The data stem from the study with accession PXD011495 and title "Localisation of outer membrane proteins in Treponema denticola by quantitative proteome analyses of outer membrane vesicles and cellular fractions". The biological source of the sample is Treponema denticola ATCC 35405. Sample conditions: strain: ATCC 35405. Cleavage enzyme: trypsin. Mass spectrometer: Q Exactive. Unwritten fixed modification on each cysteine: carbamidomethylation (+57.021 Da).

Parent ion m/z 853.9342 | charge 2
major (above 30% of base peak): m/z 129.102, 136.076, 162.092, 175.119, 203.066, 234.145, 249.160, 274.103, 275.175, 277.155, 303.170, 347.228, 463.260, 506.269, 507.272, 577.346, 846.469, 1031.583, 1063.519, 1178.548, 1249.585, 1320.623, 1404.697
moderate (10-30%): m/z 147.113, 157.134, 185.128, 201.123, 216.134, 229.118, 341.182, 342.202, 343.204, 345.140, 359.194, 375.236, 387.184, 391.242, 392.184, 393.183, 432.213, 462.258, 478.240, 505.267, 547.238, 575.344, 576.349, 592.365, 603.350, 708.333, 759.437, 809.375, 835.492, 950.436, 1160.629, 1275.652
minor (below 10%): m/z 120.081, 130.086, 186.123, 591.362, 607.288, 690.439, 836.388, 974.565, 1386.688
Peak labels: 136.076 is immonium Y; 175.119 is y1; 275.175 is a2; 303.170 is b2; 375.236 is y3; 432.213 is b3; 547.238 is b4; 603.350 is y5; 759.437 is y7; 846.469 is y8; 974.565 is y9; 1031.583 is y10; 1160.629 is y11; 1275.652 is y12; 1386.688 is y13-H2O; 1404.697 is y13
Likeliest peptide: (+26.02)-IYEDEGKSGVVESLR
Chance of being right: 75%
Measured neutral mass: 1705.854 Da